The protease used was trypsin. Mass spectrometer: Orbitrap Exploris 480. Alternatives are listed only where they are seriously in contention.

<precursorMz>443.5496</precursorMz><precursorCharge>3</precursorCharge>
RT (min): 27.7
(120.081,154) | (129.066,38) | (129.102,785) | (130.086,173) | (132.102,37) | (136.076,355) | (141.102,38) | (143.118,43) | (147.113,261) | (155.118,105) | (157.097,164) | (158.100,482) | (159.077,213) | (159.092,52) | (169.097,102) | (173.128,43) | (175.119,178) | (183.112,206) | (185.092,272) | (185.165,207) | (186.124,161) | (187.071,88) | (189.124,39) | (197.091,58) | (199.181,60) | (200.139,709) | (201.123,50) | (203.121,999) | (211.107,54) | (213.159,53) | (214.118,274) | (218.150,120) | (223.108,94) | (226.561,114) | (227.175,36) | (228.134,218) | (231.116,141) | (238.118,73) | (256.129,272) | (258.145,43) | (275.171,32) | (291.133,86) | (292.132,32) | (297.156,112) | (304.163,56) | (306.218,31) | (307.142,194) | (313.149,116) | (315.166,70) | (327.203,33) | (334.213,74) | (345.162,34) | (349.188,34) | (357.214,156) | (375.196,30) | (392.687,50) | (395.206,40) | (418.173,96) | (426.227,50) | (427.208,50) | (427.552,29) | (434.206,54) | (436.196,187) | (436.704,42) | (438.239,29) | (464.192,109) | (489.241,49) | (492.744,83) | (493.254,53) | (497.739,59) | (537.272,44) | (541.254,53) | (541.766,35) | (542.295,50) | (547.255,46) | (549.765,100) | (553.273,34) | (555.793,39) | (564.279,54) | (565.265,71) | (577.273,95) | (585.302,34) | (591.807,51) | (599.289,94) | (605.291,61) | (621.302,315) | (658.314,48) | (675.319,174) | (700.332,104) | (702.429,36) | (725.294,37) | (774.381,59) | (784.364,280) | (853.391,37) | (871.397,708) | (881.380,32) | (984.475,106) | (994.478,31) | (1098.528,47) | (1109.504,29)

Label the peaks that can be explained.
147.11 -> y1; 307.14 -> y2; 564.28 -> y4; 621.30 -> y5; 784.36 -> y6; 392.69 -> y6^2; 871.40 -> y7; 984.48 -> y8; 492.74 -> y8^2; 1098.53 -> y9; 549.77 -> y9^2; 231.12 -> b2; 345.16 -> b3; 129.10 -> y1-H2O; 130.09 -> y1-NH3; 418.17 -> y3-H2O; 547.26 -> y4-NH3; 853.39 -> y7-H2O; 541.25 -> y9-NH3^2; 203.12 -> a2; 297.16 -> internal-NLS-H2O; 315.17 -> internal-NLS; 327.20 -> internal-VNL; 349.19 -> internal-YGK; 136.08 -> Y immonium

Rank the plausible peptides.
MVNLSYGKEC(+57.02)K
Estimated confidence: 99%

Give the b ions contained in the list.
b2 and b3.

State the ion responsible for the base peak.
m/z 203.121 is labelled a2, which refers to the first 2 residues (MV), charge 1+, minus CO.

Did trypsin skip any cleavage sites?
The sequence shows 1: after K8.

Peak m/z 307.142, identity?
m/z 307.142 is due to y2, that is, the last 2 residues (CK), charge 1+.